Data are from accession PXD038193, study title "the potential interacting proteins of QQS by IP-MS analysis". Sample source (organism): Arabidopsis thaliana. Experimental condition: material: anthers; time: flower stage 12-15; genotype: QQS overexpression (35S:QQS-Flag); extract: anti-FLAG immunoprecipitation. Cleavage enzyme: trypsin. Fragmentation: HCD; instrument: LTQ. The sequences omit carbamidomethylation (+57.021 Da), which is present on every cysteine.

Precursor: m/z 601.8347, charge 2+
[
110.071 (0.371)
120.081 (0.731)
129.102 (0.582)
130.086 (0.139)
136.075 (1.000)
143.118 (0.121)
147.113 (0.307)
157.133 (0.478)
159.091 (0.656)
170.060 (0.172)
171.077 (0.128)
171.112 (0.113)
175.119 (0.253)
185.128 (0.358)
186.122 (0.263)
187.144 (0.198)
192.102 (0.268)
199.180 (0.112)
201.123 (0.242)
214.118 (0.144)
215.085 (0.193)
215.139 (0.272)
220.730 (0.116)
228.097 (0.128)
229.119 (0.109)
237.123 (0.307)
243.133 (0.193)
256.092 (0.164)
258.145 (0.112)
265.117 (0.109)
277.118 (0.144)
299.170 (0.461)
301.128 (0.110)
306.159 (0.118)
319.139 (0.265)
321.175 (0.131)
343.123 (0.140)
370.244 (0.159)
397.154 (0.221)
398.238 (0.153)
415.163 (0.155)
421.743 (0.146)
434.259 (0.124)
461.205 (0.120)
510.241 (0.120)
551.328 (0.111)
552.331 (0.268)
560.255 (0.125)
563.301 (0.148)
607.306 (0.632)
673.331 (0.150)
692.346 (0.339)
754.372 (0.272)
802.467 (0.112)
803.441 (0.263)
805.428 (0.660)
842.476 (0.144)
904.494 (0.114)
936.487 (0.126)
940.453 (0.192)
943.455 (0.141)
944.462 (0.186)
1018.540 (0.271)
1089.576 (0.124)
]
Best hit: IANVIEELSSK
Confidence in the match: 99%
Not ruled out: none close
Precursor error: -0.5 ppm
Bond coverage: 9 of 10
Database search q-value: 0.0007
Cleavage: one end was not made by the enzyme
Residues the ladder does not order: none
Labelled peaks:
- 129.102: y1-H2O
- 130.086: y1-NH3
- 147.113: y1
- 157.133: a2
- 185.128: b2
- 299.170: b3
- 321.175: y3
- 370.244: a4
- 398.238: b4
- 434.259: y4
- 563.301: y5
- 692.346: y6
- 805.428: y7
- 904.494: y8
- 1018.540: y9
- 1089.576: y10